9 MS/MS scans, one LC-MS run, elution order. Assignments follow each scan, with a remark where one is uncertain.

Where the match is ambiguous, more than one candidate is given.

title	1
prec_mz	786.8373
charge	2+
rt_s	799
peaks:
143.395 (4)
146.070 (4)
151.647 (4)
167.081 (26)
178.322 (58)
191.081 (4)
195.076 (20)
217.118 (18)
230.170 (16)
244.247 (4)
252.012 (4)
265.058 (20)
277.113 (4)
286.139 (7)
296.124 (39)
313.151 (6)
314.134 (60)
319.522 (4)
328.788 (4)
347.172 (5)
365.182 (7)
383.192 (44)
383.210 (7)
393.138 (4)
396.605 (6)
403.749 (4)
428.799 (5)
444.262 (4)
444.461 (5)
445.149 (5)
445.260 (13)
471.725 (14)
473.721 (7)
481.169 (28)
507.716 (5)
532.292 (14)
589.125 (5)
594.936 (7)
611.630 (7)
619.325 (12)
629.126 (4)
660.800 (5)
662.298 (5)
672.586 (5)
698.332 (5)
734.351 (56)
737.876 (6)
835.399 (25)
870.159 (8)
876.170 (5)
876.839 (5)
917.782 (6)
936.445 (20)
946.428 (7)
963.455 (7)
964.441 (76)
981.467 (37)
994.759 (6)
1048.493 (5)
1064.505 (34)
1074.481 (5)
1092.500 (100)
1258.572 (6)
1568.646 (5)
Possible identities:
  [+229.1629]-SQSSDTEQPS[+79.9663]PT - 0.99
Peak labels: 1092.500 is b8 | 964.441 is b7 | 734.351 is b5 | 383.192 is y4-H3PO4 | 1064.505 is a8 | 481.169 is y4 | 835.399 is b6 | 936.445 is a7 | 265.058 is internal-PS[+79.9663] | 217.118 is y2 | 230.170 is intact tag | 532.292 is b3 | 445.260 is b2 | 619.325 is b4 | 286.139 is y3-H3PO4 | 946.428 is b7-H2O | 1258.572 is b10-H3PO4 | 1074.481 is b8-H2O

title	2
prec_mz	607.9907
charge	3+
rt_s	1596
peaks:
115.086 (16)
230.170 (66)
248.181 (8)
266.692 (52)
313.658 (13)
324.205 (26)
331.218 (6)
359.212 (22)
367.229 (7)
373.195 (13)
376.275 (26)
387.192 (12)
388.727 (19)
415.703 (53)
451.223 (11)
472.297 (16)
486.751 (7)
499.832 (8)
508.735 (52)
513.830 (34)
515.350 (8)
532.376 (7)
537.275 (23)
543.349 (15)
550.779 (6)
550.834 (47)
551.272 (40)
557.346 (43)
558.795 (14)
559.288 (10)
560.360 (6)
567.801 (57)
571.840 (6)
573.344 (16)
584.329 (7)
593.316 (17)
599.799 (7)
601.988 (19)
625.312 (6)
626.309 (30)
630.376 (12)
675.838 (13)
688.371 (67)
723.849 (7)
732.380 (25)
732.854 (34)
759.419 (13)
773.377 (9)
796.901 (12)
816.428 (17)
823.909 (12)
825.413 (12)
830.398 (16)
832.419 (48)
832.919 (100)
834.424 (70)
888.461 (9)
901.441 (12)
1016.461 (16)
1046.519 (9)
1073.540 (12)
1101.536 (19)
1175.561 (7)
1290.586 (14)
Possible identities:
  [+229.1629]-ELTDQTEEDRK[+229.1629] - 0.75
Peak labels: 688.371 is b4 | 230.170 is intact tag | 567.801 is y7++ | 266.692 is y2++ | 324.205 is y3++ | 376.275 is y1 | 732.380 is y10++ | 359.212 is b1 | 388.727 is y4++ | 601.988 is prec-H2O+++ | 816.428 is b5 | 472.297 is b2 | 573.344 is b3 | 558.795 is y7-H2O++ | 1290.586 is b9 | 759.419 is y4-NH3 | 675.838 is y9++ | 630.376 is y3-NH3 | 559.288 is y7-NH3++ | 1046.519 is b7 | 888.461 is y5-NH3 | 515.350 is y2-NH3 | 723.849 is b10++ | 532.376 is y2 | 1175.561 is b8 | 331.218 is a1 | 625.312 is y8++

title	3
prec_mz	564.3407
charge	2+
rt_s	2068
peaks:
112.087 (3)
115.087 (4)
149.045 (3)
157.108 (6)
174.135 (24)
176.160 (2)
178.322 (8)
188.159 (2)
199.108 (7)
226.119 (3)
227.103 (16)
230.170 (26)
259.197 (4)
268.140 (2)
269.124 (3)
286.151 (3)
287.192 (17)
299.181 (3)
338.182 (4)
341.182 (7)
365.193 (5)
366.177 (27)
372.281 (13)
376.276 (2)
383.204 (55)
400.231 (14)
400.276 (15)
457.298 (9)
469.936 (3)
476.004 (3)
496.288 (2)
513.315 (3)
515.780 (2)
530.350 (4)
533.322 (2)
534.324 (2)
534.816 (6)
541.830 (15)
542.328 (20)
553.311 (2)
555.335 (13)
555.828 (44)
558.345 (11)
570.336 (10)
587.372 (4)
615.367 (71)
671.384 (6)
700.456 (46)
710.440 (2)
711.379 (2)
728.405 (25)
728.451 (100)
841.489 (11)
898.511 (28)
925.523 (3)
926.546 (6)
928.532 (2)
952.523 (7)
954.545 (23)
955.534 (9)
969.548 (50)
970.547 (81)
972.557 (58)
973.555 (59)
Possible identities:
  [+229.1629]-AASVGLPQR - 0.40
Peak labels: 728.451 is b6 | 615.367 is b5 | 383.204 is y3-NH3 | 700.456 is a6 | 555.828 is prec-NH3++ | 230.170 is intact tag | 400.231 is y3 | 555.335 is prec-H2O++ | 558.345 is b4 | 570.336 is y5 | 157.108 is y1-H2O | 587.372 is a5 | 530.350 is a4 | 112.087 is R-NH3 immonium | 286.151 is y2-NH3 | 513.315 is y4 | 710.440 is b6-H2O | 553.311 is y5-NH3 | 496.288 is y4-NH3

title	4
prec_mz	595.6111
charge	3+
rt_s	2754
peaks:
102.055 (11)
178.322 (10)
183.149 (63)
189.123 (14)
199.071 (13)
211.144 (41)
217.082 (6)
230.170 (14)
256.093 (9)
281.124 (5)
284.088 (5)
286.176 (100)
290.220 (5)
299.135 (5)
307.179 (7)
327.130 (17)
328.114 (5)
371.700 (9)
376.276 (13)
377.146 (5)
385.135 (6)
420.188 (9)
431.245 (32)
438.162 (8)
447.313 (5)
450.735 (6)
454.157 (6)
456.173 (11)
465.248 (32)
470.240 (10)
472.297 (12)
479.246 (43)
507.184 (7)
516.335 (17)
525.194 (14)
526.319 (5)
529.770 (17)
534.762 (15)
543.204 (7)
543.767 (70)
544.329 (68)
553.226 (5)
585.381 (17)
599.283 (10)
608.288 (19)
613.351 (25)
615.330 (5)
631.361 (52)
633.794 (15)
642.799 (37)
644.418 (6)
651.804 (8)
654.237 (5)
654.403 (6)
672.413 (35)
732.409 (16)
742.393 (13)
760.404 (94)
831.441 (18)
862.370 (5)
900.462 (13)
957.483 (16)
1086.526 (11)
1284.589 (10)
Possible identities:
  [+229.1629]-GGSISEAS[+79.9663]GEESVPLG - 0.99
Peak labels: 286.176 is y3 | 760.404 is b6 | 544.329 is b4 | 631.361 is b5 | 431.245 is b3 | 613.351 is b5-H2O | 831.441 is b7 | 516.335 is a4 | 732.409 is a6 | 957.483 is b9-H3PO4 | 189.123 is y2 | 230.170 is intact tag | 742.393 is b6-H2O | 900.462 is b8-H3PO4 | 102.055 is E immonium | 1086.526 is b10-H3PO4 | 526.319 is b4-H2O

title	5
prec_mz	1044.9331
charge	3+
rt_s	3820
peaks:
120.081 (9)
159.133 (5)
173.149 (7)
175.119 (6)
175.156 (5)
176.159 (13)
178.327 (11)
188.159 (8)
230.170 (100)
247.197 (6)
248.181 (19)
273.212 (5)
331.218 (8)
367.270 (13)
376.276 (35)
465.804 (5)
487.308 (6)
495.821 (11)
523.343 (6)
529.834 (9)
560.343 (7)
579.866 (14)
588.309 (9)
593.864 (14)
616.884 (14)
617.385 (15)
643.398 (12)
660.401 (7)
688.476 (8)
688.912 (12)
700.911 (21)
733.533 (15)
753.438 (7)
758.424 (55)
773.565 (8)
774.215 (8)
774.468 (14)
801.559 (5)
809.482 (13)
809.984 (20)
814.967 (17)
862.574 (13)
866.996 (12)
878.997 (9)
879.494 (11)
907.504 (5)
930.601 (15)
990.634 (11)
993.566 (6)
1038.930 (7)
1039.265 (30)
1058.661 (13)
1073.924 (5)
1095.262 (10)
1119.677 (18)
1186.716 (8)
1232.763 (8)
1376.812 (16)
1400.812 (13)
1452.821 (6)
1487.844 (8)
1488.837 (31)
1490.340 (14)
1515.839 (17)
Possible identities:
  [+229.1629]-VK[+229.1629]LEQQ[+0.9840]VDDLEGSLEQEK[+229.1629]K[+229.1629] - 0.45
  [+229.1629]-VK[+229.1629]LEQ[+0.9840]QVDDLEGSLEQEK[+229.1629]K[+229.1629] - 0.45
  [+229.1629]-VK[+229.1629]LEQQVDDLEGSLEQEK[+229.1629]K[+229.1629] picked at isotope +1 - 0.05
Peak labels under the best match: 230.170 is intact tag | 376.276 is y1 | 1488.837 is y9-NH3 | 1039.265 is prec-NH3+++ | 1119.677 is y5 | 1376.812 is y8 | 733.533 is y2 | 617.385 is y6++ isotope | 616.884 is y6++ | 367.270 is y2++ | 862.574 is y3 | 688.912 is y8++ | 990.634 is y4 | 495.821 is y4++ | 879.494 is b11++ isotope | 878.997 is b11++ | 1487.844 is y9-H2O | 1232.763 is y6 | 660.401 is y7++ | 560.343 is y5++ | 753.438 is y9++ | 1038.930 is prec-H2O+++ | 487.308 is y4-NH3++ | 907.504 is b12++

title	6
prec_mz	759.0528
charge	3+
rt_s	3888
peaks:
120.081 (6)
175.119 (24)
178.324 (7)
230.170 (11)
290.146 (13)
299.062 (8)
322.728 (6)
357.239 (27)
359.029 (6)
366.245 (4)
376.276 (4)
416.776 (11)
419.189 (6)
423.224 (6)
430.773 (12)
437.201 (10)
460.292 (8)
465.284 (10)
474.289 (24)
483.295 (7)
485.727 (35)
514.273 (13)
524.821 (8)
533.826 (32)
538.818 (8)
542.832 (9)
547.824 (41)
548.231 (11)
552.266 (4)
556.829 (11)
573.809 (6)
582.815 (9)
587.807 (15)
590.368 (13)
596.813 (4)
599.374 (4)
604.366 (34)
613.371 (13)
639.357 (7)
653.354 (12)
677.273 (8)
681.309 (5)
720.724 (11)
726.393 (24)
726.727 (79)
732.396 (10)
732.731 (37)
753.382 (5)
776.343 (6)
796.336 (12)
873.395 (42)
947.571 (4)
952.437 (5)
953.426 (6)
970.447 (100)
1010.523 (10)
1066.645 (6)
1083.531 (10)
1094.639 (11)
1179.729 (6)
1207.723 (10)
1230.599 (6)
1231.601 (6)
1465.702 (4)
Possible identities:
  [+229.1629]-K[+229.1629]GSFS[+79.9663]FLPPVEEEN[+0.9840]R - 0.80
Peak labels: 970.447 is y8 | 873.395 is y7 | 547.824 is b6-H3PO4++ | 485.727 is y8++ | 604.366 is b7-H3PO4++ | 357.239 is b3-H2O++ | 726.393 is prec-H3PO4+++ | 474.289 is b5-H3PO4++ | 175.119 is y1 | 587.807 is b6-H2O++ | 514.273 is b5-H2O++ | 290.146 is y2 | 430.773 is b4-H2O++ | 653.354 is b7++ | 1094.639 is b6-H3PO4 | 548.231 is y4 | 230.170 is intact tag | 1083.531 is y9 | 1207.723 is b7-H3PO4 | 437.201 is y7++ | 677.273 is y5 | 953.426 is y8-NH3 | 120.081 is F immonium | 419.189 is y3 | 1231.601 is y10 isotope | 776.343 is y6 | 1230.599 is y10 | 423.224 is internal-PPVE | 322.728 is b2++ | 952.437 is y8-H2O | 753.382 is prec-NH3+++ | 681.309 is internal-PPVEEE | 552.266 is internal-PPVEE | 596.813 is b6++ | 947.571 is b5-H3PO4 | 366.245 is b3++

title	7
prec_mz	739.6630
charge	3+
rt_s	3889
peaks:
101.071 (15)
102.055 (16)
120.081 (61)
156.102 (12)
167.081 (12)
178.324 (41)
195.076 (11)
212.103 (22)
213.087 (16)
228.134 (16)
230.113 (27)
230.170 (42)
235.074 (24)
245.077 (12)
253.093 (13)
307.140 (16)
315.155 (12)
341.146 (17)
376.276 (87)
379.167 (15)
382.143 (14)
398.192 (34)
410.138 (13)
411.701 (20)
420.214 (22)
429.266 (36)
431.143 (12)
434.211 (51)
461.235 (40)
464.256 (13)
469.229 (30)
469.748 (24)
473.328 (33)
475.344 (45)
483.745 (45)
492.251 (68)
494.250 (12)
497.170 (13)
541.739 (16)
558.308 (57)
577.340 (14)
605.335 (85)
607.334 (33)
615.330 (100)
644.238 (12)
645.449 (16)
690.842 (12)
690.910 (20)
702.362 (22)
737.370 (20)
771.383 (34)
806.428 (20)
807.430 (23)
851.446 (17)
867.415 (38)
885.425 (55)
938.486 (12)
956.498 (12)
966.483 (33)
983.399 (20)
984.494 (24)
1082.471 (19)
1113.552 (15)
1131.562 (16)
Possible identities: none found

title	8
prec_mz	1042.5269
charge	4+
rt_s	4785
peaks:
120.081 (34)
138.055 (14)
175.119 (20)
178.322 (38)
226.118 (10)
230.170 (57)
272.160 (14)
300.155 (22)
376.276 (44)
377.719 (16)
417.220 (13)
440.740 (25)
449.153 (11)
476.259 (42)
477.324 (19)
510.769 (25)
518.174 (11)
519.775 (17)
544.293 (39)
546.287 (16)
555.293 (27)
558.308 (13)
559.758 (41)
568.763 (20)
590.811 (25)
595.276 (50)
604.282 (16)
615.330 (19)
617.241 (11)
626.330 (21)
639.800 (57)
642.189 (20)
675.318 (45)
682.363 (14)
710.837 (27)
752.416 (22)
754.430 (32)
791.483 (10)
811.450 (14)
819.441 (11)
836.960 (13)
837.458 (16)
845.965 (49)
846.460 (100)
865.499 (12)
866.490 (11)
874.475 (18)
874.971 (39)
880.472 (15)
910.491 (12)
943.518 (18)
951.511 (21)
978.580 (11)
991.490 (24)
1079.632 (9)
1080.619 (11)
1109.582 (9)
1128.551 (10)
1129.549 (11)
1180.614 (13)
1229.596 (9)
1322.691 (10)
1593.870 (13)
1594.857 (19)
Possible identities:
  [+229.1629]-AENPLGS[+79.9663]ASAAAALVVDSDAEVAGPPGTSTATLLAHLQQR picked at isotope +1 - 0.90
Peak labels: 846.460 is y16++ isotope | 230.170 is intact tag | 845.965 is y16++ | 544.293 is b3 | 874.971 is y17++ isotope | 754.430 is b5 | 300.155 is internal-AEV | 752.416 is y6 | 951.511 is b8-H3PO4 | 175.119 is y1 | 874.475 is y17++ | 837.458 is y16-NH3++ | 880.472 is b7-H3PO4 | 811.450 is b6 | 836.960 is y16-H2O++ | 1180.614 is b11-H3PO4 | 1593.870 is y15 | 865.499 is y7 | 978.580 is y8 | 1322.691 is b13-H3PO4 | 226.118 is internal-AGP | 1079.632 is y9 | 1109.582 is b10-H3PO4

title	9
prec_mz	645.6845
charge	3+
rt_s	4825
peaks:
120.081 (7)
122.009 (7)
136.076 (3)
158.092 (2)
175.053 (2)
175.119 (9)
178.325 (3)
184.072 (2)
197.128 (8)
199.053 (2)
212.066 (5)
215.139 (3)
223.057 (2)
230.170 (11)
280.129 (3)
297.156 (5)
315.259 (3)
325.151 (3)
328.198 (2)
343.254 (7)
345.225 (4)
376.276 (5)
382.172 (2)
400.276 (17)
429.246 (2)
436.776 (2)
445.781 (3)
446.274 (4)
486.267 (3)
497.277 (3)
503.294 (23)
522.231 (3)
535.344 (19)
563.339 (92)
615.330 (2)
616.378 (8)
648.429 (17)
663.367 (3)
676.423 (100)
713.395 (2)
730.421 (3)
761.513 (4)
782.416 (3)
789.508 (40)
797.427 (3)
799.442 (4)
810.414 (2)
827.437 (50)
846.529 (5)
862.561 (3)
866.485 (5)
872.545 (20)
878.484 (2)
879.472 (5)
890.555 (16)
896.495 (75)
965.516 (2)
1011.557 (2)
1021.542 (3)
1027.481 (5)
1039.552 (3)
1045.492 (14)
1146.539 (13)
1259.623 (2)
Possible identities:
  [+229.1629]-LGYILTC[+45.9877]PS[-18.0106]NLGTGLR - 0.90
Peak labels: 676.423 is b4 | 563.339 is b3 | 896.495 is y9 | 789.508 is b5 | 503.294 is y5 | 872.545 is b6-H2O | 535.344 is a3 | 400.276 is b2 | 648.429 is a4 | 890.555 is b6 | 1045.492 is y10 | 1146.539 is y11 | 230.170 is intact tag | 175.119 is y1 | 616.378 is y6 | 197.128 is internal-LT-H2O | 343.254 is b1 | 1027.481 is y10-H2O | 879.472 is y9-NH3 | 297.156 is internal-S[-18.0106]NL | 761.513 is a5 | 799.442 is y8 | 345.225 is y3 | 446.274 is y4 | 1039.552 is b7 | 315.259 is a1 | 136.076 is Y immonium | 782.416 is y8-NH3 | 730.421 is y7 | 862.561 is a6 | 486.267 is y5-NH3 | 1021.542 is b7-H2O | 215.139 is internal-LT | 184.072 is internal-S[-18.0106]N | 878.484 is y9-H2O | 1011.557 is a7 | 713.395 is y7-NH3 | 328.198 is y3-NH3 | 429.246 is y4-NH3 | 158.092 is y1-NH3 | 1259.623 is y12

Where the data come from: Organism: Mus musculus. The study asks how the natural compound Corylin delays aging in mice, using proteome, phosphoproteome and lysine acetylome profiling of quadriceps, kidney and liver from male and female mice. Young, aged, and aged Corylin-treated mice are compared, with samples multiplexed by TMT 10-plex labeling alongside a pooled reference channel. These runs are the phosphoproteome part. Tissue proteins extracted, trypsin digested, TMT 10-plex labeled and pooled; acetyl-lysine immunoaffinity enrichment, then TiO2 phosphopeptide enrichment of flow-through; 2D nanoLC-MS/MS on Dionex UltiMate 3000 with Orbitrap Fusion Lumos, MS2 quantification. Experimental condition: strain: C57BL/6J; material: quadriceps muscle; extract: TiO2 phosphopeptide enrichment (acetyl-lysine flow-through); sex: male; mixed groups: young, aged, aged + Corylin, pooled reference. The digest was prepared with trypsin. Mass spectrometer: Orbitrap Fusion Lumos.